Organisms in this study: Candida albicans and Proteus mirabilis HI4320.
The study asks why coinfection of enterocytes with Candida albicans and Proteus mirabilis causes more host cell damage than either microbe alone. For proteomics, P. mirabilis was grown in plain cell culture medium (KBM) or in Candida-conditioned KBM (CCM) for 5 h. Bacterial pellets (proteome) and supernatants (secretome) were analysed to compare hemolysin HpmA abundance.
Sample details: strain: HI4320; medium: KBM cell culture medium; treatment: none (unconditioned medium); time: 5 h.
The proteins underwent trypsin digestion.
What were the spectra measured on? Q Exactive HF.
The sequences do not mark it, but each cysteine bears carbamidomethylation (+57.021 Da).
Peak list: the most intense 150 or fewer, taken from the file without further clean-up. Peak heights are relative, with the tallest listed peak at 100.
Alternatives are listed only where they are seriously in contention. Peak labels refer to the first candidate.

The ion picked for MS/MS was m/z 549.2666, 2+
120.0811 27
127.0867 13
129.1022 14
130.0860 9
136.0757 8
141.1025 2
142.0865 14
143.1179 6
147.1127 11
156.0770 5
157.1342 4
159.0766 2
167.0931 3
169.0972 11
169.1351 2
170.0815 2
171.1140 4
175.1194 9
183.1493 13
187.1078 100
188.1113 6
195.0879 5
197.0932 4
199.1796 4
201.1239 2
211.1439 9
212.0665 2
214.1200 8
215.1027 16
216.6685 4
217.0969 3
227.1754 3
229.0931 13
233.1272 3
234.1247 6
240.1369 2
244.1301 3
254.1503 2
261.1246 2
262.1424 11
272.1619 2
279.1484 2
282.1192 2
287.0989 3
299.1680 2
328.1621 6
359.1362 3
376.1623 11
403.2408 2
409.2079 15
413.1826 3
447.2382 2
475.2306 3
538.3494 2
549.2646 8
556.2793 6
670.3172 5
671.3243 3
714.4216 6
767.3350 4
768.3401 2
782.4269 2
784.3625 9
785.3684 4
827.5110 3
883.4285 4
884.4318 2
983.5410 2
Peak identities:
147.1127  y1 +K
262.1424  y2 +D
409.2079  y3 +F
556.2793  y4 +F
670.3172  y5 +N
784.3625  y6 +N
883.4285  y7 +V
215.1027  b2 +DV
129.1022  y1-H2O
130.0860  y1-NH3
244.1301  y2-H2O
767.3350  y6-NH3
197.0932  b2-H2O
187.1078  a2
549.2646  precursor^2+
214.1200  int VN
229.0931  int NN
328.1621  int VNN
376.1623  int NNF
475.2306  int VNNF
120.0811  immonium F
188.1113  a2 isotope
671.3243  y5 isotope
768.3401  y6-NH3 isotope
785.3684  y6 isotope
884.4318  y7 isotope
Candidate peptides:
- DVVNNFFDK - very strong, 99%
Theoretical neutral mass: 1096.5189 Da | Mass error: -0.3 ppm | Bonds covered: 7 of 8 | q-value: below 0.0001 | Protein: Glycine--tRNA ligase beta subunit (glyS, B4EZ95) | Taxon: Proteus mirabilis | Neutral mass: 1096.519 Da